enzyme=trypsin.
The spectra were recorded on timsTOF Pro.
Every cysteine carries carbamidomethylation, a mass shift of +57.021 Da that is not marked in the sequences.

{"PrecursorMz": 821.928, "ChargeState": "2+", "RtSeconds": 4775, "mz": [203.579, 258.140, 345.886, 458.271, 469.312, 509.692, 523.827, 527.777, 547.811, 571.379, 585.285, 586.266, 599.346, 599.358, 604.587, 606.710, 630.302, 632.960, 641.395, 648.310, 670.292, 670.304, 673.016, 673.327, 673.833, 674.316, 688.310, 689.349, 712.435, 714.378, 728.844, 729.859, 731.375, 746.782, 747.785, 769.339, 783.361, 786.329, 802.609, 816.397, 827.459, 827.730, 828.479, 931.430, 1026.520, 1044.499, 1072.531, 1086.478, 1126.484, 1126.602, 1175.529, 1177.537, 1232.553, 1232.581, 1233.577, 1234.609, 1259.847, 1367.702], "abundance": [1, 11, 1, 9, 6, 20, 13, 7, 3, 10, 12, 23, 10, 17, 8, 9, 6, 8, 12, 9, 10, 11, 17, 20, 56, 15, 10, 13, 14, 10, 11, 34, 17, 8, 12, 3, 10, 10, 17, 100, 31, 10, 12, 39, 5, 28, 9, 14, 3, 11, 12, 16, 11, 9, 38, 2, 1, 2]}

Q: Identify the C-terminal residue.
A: That is lysine (K).

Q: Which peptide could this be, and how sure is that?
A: AILLGMLDPAEKDEK (0.99)

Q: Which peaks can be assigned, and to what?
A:
- y2-H2O, 258.14
- b6, 599.36
- y5-H2O, 630.30
- y5, 648.31
- int PAEKDE, 670.29
- y12^2, 673.33
- b7, 712.44
- y13^2, 729.86
- y7, 816.40
- b8, 827.46
- y8, 931.43
- y9, 1044.50
- y10, 1175.53
- y11, 1232.58
- b13, 1367.70

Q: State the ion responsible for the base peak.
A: Peak m/z 816.397 -> y7: the last 7 residues (PAEKDEK), charge 1+.

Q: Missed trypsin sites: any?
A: Missed sites: 1, after K12.